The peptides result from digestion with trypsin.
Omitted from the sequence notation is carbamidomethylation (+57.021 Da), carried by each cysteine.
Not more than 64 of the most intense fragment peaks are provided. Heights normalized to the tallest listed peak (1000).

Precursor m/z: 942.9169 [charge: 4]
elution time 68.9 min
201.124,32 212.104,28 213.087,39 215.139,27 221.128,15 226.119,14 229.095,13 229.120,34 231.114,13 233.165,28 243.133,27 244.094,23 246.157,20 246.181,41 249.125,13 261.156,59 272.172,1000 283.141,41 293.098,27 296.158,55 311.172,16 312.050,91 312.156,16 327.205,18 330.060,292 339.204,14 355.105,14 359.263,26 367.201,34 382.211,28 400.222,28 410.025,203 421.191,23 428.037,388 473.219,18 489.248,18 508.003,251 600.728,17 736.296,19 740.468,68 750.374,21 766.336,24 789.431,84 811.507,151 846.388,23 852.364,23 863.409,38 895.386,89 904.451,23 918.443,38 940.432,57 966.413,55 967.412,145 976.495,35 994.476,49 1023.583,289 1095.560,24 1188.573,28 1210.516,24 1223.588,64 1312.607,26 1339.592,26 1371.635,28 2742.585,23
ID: DGKVETYFVALDETGHVMNSGYQTCAEYDTDPR (confidence 60%); alternatively anything else (confidence 40%)
Precursor neutral mass: 3767.638 Da
Peak labels: 272.172 y2; 766.336 y6; 895.386 y7; 966.413 y8; 400.222 b4; 940.432 b8; 283.141 b3-H2O; 382.211 b4-H2O